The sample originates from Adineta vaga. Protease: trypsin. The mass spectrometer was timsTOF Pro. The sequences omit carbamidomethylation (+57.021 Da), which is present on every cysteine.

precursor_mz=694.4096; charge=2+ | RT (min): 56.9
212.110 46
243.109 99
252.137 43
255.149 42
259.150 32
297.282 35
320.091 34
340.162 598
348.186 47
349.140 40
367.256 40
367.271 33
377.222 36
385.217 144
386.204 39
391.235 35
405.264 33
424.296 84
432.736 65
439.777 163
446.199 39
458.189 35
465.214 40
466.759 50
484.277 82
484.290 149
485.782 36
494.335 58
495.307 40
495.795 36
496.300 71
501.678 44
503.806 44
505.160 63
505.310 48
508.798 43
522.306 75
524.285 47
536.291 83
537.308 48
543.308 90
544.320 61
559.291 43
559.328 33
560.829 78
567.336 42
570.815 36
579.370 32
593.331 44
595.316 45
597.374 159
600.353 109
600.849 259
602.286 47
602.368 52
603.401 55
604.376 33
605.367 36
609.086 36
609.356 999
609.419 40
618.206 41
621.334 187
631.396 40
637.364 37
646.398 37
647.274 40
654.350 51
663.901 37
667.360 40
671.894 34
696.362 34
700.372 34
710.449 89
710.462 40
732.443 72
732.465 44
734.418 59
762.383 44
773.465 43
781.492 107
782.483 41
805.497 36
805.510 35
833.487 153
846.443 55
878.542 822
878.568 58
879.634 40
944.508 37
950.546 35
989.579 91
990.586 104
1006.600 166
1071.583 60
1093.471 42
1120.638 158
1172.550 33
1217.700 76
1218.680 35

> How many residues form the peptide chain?
The peptide is 13 residues long.

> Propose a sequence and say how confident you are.
AVPNQPAILVHTK [0.99]

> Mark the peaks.
243.109 [internal NQ] | 340.162 [internal PNQ] | 385.217 [y3] | 439.777 [y8++] | 484.290 [y4] | 494.335 [internal PAILV] | 503.806 [y9++] | 560.829 [y10++] | 579.370 [y5-H2O] | 597.374 [y5] | 600.353 [y11-H2O++] | 600.849 [y11-NH3++] | 609.356 [y11++] | 621.334 [internal PNQPAI] | 631.396 [internal PAILVH] | 710.462 [y6] | 781.492 [y7] | 878.542 [y8] | 989.579 [y9-NH3] | 990.586 [y9-NH3 iso1] | 1006.600 [y9] | 1120.638 [y10] | 1217.700 [y11]

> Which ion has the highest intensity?
m/z 609.356: y11++, the last 11 residues (PNQPAILVHTK), charge 2+.

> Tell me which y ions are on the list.
y3, y4, y5, y6, y7, y8, y9, y10 and y11.

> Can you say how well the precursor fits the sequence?
The computed m/z is 694.4064; the error is therefore +4.5 ppm.